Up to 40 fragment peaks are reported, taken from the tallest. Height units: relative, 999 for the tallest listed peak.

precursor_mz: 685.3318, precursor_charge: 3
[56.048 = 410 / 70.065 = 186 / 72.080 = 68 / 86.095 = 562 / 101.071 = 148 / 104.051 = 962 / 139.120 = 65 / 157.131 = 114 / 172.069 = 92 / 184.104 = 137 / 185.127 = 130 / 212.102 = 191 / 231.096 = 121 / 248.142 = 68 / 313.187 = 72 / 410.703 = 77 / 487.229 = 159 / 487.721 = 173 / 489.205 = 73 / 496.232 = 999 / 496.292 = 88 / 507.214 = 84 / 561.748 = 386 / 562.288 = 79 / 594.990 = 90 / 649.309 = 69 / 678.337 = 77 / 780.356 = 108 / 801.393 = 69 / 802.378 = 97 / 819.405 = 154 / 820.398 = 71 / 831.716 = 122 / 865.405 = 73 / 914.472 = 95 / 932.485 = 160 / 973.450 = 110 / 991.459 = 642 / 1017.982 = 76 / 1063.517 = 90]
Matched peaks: 780.356 is y6+; 991.459 is y8+; 496.232 is y8++; 561.748 is y9++; 185.127 is b2+; 313.187 is b3+; 819.405 is b8+; 932.485 is b9+; 1063.517 is b10+; 973.450 is y8-H2O+; 487.229 is y8-H2O++; 487.721 is y8-NH3++; 801.393 is b8-H2O+; 802.378 is b8-NH3+; 914.472 is b9-H2O+; 157.131 is a2+; 172.069 is NG internal; 212.102 is PN internal; 70.065 is imm(P); 86.095 is imm(L/I); 101.071 is imm(Q); 104.051 is imm(M)
Interpretation: ALQTYNGALMPNTDQNFR (confidence 0.90)
Formula: C88H136N26O29S | Protein match: Polyadenylate-binding protein RBP45 (L484_017833, W9QQ20) | Protein positions: 130-147 | Measured neutral mass: 2052.974 Da | Stretches of unproven order: A1-L2, T4-A8, P11-N12, T13-R18

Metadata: Material from Morus alba was analysed. Recorded for this sample: material: suspension culture cells; extract: total protein, phenol extraction, tryptic digest. enzyme=trypsin. Setup: 6550 iFunnel Q-TOF LC/MS, CID.